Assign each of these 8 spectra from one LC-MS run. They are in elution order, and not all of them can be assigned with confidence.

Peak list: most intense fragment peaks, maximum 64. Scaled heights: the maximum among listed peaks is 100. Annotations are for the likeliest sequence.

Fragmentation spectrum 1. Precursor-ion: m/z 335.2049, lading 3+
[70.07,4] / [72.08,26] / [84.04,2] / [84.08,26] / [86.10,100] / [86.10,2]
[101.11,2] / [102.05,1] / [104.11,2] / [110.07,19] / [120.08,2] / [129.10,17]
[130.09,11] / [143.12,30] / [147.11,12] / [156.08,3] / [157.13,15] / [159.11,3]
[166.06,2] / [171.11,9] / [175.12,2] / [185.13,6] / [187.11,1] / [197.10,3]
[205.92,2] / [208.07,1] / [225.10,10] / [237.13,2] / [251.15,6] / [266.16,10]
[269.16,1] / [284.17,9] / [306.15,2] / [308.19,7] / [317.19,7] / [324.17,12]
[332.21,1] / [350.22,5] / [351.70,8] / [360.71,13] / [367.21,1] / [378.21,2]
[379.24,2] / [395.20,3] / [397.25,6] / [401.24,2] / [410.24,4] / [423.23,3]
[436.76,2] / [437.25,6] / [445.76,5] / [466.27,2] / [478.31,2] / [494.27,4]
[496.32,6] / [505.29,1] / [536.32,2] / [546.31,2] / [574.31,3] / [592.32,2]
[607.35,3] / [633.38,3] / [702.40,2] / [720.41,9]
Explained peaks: 147.11: y(1) +K, 505.29: y(4) +MLN, 633.38: y(5) +K, 317.19: y(5)^2+, 720.41: y(6) +S, 360.71: y(6)^2+, 410.24: y(7)^2+ +V, 445.76: y(8)^2+ +A, 185.13: b(2) +LA, 129.10: y(1)-H2O, 130.09: y(1)-NH3, 702.40: y(6)-H2O, 351.70: y(6)-H2O^2+, 401.24: y(7)-H2O^2+, 436.76: y(8)-H2O^2+, 437.25: y(8)-NH3^2+, 157.13: a(2), 143.12: internal AV-CO, 159.11: internal VS-CO, 171.11: internal AV, 187.11: internal VS, 72.08: imm. V, 84.08: imm. K-NH3, 86.10: imm. L/I, 101.11: imm. K
Leading candidate: LAVSKMLNK 75%

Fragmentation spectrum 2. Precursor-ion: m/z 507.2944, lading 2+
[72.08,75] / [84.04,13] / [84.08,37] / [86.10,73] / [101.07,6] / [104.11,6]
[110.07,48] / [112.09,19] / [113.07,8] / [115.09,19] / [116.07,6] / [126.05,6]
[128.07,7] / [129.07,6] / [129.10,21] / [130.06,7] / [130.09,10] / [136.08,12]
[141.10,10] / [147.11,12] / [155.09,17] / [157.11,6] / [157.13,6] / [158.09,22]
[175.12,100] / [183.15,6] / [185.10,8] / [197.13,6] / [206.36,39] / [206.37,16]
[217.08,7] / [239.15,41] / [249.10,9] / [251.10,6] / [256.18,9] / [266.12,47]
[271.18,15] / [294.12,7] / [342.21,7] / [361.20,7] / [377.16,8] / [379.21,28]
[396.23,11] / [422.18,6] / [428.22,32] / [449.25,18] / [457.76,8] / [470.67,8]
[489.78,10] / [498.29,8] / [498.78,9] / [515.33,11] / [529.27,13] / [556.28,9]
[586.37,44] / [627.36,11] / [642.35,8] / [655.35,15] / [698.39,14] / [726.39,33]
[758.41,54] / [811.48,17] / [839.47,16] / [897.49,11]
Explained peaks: 175.12: y(1) +R, 515.33: y(5), 586.37: y(6) +A, 758.41: y(8) +GD, 457.76: y(9)^2+ +R, 256.18: b(2) +VR, 428.22: b(4) +GD, 556.28: b(6) +AG, 655.35: b(7) +V, 726.39: b(8) +A, 839.47: b(9) +L, 157.11: y(1)-H2O, 158.09: y(1)-NH3, 271.18: y(2)-NH3, 342.21: y(3)-NH3, 897.49: y(9)-NH3, 449.25: y(9)-NH3^2+, 239.15: b(2)-NH3, 627.36: a(7), 698.39: a(8), 811.48: a(9), 498.29: parent-H2O^2+, 498.78: parent-NH3^2+, 101.07: internal AG-CO, 129.07: internal AG, 72.08: imm. V, 86.10: imm. L/I, 112.09: imm. R-NH3
Leading candidate: VRGDAGVALR 99%

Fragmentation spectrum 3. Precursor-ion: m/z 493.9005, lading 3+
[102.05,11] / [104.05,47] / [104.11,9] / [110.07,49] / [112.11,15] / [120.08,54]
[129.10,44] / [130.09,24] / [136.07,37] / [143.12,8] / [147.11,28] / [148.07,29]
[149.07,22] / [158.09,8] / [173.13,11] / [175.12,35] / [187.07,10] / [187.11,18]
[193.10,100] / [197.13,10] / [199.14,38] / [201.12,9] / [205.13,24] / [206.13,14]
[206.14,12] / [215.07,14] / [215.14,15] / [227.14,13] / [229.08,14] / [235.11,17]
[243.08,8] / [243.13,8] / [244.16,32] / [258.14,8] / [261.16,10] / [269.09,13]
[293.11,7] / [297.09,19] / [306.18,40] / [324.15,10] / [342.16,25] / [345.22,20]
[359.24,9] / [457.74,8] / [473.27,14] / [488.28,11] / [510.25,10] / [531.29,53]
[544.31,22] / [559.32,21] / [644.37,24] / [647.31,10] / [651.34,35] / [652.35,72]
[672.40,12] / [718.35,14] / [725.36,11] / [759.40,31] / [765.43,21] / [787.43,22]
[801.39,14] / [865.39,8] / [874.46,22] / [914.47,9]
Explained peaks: 147.11: y(1) +K, 510.25: y(4) +DFT, 647.31: y(5) +H, 718.35: y(6) +A, 865.39: y(7) +M[Oxidation], 129.10: y(1)-H2O, 130.09: y(1)-NH3, 801.39: y(7)-CH4SO, 914.47: y(8)-CH4SO, 243.08: b(2)-NH3, 102.05: imm. E, 104.05: imm. M, 110.07: imm. H, 120.08: imm. F
Leading candidate: MQELLM[Oxidation]AHDFTK 90%

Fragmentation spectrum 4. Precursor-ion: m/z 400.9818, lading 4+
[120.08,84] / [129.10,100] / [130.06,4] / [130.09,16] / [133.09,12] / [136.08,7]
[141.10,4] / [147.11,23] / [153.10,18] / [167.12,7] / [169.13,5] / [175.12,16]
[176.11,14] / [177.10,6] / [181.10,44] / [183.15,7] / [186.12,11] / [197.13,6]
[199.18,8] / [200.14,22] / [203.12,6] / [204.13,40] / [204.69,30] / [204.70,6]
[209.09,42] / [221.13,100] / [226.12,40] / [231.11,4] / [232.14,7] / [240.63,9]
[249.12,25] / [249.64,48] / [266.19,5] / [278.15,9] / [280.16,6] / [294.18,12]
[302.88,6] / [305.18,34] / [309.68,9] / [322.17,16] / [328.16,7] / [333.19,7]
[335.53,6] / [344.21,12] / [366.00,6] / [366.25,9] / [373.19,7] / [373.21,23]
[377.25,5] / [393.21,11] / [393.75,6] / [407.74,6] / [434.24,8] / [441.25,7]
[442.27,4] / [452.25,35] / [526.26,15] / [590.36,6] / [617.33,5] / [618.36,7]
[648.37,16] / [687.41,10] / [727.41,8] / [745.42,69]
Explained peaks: 147.11: y(1) +K, 204.13: y(2) +G, 305.18: y(3) +T, 452.25: y(4) +F, 648.37: y(6) +PV, 745.42: y(7) +P, 373.21: y(7)^2+, 249.12: b(2) +TF, 129.10: y(1)-H2O, 130.09: y(1)-NH3, 186.12: y(2)-H2O, 434.24: y(4)-H2O, 727.41: y(7)-H2O, 231.11: b(2)-H2O, 328.16: b(3)-H2O, 526.26: b(5)-H2O, 221.13: a(2), 169.13: internal PV-CO, 197.13: internal PV, 200.14: internal AK, 294.18: internal PPV, 441.25: internal PPVF, 120.08: imm. F
Leading candidate: TFPTPIAKPPVFTGK 99%

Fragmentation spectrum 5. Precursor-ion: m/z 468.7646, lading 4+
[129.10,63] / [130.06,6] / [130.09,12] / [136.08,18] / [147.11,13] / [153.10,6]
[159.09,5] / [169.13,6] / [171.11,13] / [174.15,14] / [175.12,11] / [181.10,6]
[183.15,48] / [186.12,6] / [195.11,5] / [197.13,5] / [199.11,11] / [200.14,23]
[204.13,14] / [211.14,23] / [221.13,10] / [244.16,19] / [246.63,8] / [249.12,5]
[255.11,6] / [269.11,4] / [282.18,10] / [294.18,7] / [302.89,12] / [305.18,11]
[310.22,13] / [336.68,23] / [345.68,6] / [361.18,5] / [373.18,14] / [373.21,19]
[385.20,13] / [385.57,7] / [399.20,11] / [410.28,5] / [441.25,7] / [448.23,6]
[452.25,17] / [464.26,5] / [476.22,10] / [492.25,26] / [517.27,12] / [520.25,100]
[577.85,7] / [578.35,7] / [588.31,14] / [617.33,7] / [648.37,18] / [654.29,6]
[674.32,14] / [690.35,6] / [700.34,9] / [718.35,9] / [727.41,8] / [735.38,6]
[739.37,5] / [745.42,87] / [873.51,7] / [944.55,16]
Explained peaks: 147.11: y(1) +K, 204.13: y(2) +G, 305.18: y(3) +T, 452.25: y(4) +F, 648.37: y(6) +PV, 745.42: y(7) +P, 373.21: y(7)^2+, 873.51: y(8) +K, 944.55: y(9) +A, 577.85: y(11)^2+ +PI, 385.57: y(11)^3+, 373.18: b(3) +DRT, 520.25: b(4) +F, 718.35: b(6) +PT, 441.25: b(12)^3+, 129.10: y(1)-H2O, 130.09: y(1)-NH3, 186.12: y(2)-H2O, 727.41: y(7)-H2O, 255.11: b(2)-NH3, 700.34: b(6)-H2O, 399.20: b(7)-H2O^2+, 492.25: a(4), 690.35: a(6), 464.26: parent-H2O^4+, 169.13: internal PV-CO, 171.11: internal PT-CO, 181.10: internal PT-H2O, 183.15: internal PI-CO, 195.11: internal PP, 197.13: internal PV, 199.11: internal PT, 200.14: internal AK, 211.14: internal PI, 221.13: internal TF-CO, 249.12: internal TF, 282.18: internal PIA, 294.18: internal PPV, 410.28: internal PIAK, 578.35: y(11)^2+ iso1
Leading candidate: DRTFPTPIAKPPVFTGK 99%

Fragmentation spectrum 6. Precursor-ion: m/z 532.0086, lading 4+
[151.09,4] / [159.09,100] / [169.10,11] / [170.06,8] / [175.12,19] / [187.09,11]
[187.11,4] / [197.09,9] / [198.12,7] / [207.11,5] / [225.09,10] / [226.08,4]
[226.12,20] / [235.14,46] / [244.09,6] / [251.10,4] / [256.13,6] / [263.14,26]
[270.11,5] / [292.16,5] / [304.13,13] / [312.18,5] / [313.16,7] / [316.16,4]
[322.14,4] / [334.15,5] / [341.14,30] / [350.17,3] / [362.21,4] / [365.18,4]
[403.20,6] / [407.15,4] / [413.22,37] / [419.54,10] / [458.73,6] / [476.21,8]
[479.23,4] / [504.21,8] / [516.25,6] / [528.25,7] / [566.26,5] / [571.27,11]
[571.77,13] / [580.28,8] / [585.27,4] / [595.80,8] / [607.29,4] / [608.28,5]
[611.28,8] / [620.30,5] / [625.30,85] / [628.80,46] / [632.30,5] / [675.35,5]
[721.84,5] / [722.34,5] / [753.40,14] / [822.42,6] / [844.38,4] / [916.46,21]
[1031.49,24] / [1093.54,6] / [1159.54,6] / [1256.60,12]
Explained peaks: 175.12: y(1) +R, 312.18: y(2) +H, 413.22: y(3) +T, 528.25: y(4) +D, 625.30: y(5) +P, 313.16: y(5)^2+, 753.40: y(6) +K, 916.46: y(7) +Y, 458.73: y(7)^2+, 1031.49: y(8) +D, 516.25: y(8)^2+, 1159.54: y(9) +Q, 580.28: y(9)^2+, 1256.60: y(10) +P, 628.80: y(10)^2+, 419.54: y(10)^3+, 721.84: y(11)^2+ +W, 263.14: b(2) +VY, 362.21: b(3) +V, 607.29: y(5)-H2O, 608.28: y(5)-NH3, 571.27: y(9)-H2O^2+, 571.77: y(9)-NH3^2+, 235.14: a(2), 169.10: internal VS-H2O, 187.11: internal VS, 198.12: internal PQ-CO, 226.12: internal PQ, 244.09: internal QD, 292.16: internal YK, 304.13: internal SSF-H2O, 322.14: internal SSF, 334.15: internal FW, 341.14: internal PQD, 350.17: internal YVS, 407.15: internal QDY, 504.21: internal PQDY, 632.30: internal PQDYK, 159.09: imm. W, 722.34: y(11)^2+ iso1
Leading candidate: VYVSSFWPQDYKPDTHR 99%

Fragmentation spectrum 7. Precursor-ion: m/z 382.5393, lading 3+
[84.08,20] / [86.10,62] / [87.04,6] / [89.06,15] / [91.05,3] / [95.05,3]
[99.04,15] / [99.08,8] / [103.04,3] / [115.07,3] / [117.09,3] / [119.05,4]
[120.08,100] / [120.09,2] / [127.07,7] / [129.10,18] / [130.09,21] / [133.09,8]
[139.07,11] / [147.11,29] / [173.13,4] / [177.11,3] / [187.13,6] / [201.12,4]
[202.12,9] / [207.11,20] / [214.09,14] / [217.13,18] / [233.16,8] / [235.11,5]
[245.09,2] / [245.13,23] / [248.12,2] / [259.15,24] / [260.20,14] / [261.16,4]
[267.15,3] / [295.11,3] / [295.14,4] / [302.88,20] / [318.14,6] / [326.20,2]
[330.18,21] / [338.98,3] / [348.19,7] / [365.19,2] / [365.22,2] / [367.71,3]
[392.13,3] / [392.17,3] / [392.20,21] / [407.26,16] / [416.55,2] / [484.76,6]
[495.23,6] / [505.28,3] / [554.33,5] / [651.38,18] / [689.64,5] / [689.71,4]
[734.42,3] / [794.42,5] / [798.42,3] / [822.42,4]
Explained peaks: 147.11: y(1) +K, 260.20: y(2) +L, 407.26: y(3) +F, 554.33: y(4) +F, 651.38: y(5) +P, 326.20: y(5)^2+, 798.42: y(6) +M[Oxidation], 201.12: b(2) +LS, 348.19: b(3) +F, 495.23: b(4) +M[Oxidation], 129.10: y(1)-H2O, 130.09: y(1)-NH3, 734.42: y(6)-CH4SO, 330.18: b(3)-H2O, 822.42: b(7)-CH4SO, 173.13: a(2), 207.11: internal SF-CO, 217.13: internal PF-CO, 233.16: internal FL-CO, 235.11: internal SF, 245.09: internal M[Oxidation]P, 245.13: internal PF, 261.16: internal FL, 267.15: internal FF-CO, 295.11: internal FM[Oxidation], 295.14: internal FF, 392.17: internal FM[Oxidation]P, 392.20: internal PFF, 505.28: internal PFFL, 84.08: imm. K-NH3, 86.10: imm. L/I, 120.08: imm. F
Leading candidate: LSFM[Oxidation]PFFLK 99%

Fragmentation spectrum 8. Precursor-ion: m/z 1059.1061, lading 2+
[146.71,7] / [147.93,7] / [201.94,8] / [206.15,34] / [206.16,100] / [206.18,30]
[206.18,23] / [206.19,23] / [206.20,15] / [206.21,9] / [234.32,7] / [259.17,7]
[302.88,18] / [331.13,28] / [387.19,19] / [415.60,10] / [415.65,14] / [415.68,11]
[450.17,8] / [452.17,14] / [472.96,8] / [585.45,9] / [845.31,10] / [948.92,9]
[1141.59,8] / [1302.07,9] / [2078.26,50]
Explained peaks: none
Leading candidate: no reliable match

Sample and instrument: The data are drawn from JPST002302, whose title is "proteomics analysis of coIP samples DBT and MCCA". Biological source: Mus musculus. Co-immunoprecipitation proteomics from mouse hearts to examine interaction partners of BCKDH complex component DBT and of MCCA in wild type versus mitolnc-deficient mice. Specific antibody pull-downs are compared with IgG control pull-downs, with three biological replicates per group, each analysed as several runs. Enzyme: trypsin. MS instrument: Q Exactive | fragmentation: HCD.